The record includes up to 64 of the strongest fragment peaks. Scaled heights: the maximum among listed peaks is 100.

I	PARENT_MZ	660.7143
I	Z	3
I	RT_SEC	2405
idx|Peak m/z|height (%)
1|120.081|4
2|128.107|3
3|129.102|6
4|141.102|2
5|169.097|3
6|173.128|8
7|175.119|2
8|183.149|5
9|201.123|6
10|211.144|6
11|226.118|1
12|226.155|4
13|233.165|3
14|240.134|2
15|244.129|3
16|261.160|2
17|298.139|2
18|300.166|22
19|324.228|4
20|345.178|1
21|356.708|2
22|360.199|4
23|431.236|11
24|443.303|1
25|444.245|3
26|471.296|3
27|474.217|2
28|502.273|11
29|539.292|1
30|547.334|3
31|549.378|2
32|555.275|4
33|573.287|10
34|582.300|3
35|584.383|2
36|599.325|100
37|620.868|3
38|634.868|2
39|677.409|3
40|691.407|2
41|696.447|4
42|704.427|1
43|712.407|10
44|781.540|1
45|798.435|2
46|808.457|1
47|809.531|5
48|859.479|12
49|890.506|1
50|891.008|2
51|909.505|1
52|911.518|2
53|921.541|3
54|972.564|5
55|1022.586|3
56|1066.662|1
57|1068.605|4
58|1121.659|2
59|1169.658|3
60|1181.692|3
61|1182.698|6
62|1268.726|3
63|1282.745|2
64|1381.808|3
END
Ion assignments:
175.119	y1 +R
360.199	y4 +GAG
431.236	y5 +A
502.273	y6 +A
599.325	y7 +P
300.166	y7²⁺
712.407	y8 +L
356.708	y8²⁺
859.479	y9 +F
972.564	y10 +L
1182.698	y12 +PL
704.427	y14²⁺ +PK
890.506	y17²⁺ +DKE
201.123	b2 +VT
444.245	b4 +DK
573.287	b5 +E
798.435	b7 +PK
1121.659	b10 +PLL
1268.726	b11 +F
634.868	b11²⁺
1381.808	b12 +L
691.407	b12²⁺
582.300	y7-NH3
298.139	b3-H2O
555.275	b5-H2O
173.128	a2
141.102	int PA-CO
169.097	int PA
183.149	int PL-CO
211.144	int PL
226.155	int PK
233.165	int LF-CO
240.134	int PAA
244.129	int DK
261.160	int LF
324.228	int PLL
345.178	int TDK
471.296	int PLLF
474.217	int TDKE
549.378	int PKPLL
584.383	int PLLFL
696.447	int PKPLLF
120.081	imm. F
891.008	y17²⁺ 13C
Call: VTDKEPKPLLFLPAAGAGR, 0.99
Elemental formula: C91H150N24O25
Error: +0.3 ppm
Matched intensity: 85%
Neutral mass: 1979.121 Da

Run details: Recorded for this sample: run type: standard. Ions fragmented via HCD. These are synthetic peptides, not a digest.